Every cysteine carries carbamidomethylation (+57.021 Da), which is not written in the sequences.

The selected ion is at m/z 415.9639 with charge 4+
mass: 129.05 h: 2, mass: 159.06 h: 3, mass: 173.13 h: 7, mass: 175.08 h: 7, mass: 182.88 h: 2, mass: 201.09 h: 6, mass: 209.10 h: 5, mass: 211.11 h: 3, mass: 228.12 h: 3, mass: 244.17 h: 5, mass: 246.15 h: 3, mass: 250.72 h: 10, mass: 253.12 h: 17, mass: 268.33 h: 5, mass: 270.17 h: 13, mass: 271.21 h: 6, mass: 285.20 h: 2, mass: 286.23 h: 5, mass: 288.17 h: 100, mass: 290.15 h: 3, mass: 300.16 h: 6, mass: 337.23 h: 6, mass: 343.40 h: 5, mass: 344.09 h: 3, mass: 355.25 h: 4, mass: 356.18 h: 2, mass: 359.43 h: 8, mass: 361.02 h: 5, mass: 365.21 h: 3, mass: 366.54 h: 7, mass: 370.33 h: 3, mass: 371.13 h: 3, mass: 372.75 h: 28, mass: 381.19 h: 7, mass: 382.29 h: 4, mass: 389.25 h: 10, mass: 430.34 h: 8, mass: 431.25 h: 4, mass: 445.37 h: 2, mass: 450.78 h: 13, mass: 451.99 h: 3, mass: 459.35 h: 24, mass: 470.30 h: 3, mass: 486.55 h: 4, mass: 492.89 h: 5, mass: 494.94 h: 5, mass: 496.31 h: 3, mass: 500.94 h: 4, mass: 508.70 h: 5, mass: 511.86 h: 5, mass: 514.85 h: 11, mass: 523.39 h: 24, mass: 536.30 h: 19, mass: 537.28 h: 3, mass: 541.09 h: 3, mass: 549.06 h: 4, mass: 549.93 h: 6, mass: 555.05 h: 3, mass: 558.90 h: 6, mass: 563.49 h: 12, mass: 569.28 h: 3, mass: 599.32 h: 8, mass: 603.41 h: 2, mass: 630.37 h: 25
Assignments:
mz,ion
159.06,imm(W)
175.08,y1
285.20,b2
290.15,y2
372.75,y6^2
389.25,y3
459.35,b7^2
523.39,y8^2
536.30,y4
537.28,y4+i
563.49,b9^2
Shortlist:
1. KRYPAWDAHFVDR 0.99
Mods: none
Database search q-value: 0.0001
Order taken from the database: K1-R2, Y3-A5, W6-D7, A8-H9

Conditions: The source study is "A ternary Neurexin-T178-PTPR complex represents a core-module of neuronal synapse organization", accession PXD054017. Species listed for the study: Mus musculus and Rattus norvegicus. For digestion, trypsin was used. Fragment m/z values are accurate only to about 0.5.